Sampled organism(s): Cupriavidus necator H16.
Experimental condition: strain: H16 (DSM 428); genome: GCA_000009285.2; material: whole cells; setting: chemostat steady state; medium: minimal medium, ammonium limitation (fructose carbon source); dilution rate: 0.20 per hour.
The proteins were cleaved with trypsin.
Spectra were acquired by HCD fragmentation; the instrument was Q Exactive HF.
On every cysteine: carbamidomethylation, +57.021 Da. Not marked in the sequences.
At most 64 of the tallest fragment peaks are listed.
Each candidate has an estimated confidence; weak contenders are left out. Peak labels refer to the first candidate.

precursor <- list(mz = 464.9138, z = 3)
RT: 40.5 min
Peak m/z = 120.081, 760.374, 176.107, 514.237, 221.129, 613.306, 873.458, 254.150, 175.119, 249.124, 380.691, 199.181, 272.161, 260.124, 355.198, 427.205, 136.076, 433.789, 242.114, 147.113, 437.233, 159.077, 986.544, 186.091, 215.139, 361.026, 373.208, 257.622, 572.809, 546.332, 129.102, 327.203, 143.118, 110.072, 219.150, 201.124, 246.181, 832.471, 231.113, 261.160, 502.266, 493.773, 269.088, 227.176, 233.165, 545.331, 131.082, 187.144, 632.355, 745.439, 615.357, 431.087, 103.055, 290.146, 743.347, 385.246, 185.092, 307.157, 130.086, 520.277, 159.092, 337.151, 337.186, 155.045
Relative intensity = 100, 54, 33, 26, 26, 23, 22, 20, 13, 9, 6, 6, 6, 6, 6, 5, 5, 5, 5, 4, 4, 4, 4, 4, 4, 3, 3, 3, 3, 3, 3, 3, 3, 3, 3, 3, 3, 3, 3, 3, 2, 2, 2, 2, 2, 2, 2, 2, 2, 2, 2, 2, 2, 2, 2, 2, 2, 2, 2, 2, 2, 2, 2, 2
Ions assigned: 110.07 [imm(H)] | 120.08 [imm(F)] | 131.08 [internal TG-CO] | 159.08 [internal TG] | 175.12 [y1] | 187.14 [internal TL-CO] | 199.18 [internal LI-CO] | 215.14 [internal TL] | 221.13 [a2] | 227.18 [internal LI] | 231.11 [b2-H2O] | 233.17 [internal IF-CO] | 242.11 [internal TGT-H2O] | 249.12 [b2] | 254.15 [internal GTL-H2O] | 257.62 [y4++] | 260.12 [internal TGT] | 261.16 [internal IF] | 272.16 [internal GTL] | 290.15 [y2] | 307.16 [y5++] | 373.21 [internal TGTL] | 380.69 [y6++] | 385.25 [internal GTLI] | 427.21 [y3] | 437.23 [y7++] | 493.77 [y8++] | 502.27 [b5-H2O] | 514.24 [y4] | 520.28 [b5] | 572.81 [y10++] | 613.31 [y5] | 615.36 [b6-H2O] | 743.35 [y6-NH3] | 760.37 [y6] | 873.46 [y7] | 986.54 [y8]
Candidates, best first:
#1 FTGTLIFVSHDR (confidence 99%)
Monoisotopic mass: 1391.7197 Da
Backbone bonds with an ion: 9 of 11
Protein match: Probable ATP-binding protein YbiT (H16_A1921, Q0KAE9)
Organism: Cupriavidus necator
Neutral mass: 1391.720 Da
Stretches of unproven order: F1-T2, G3-T4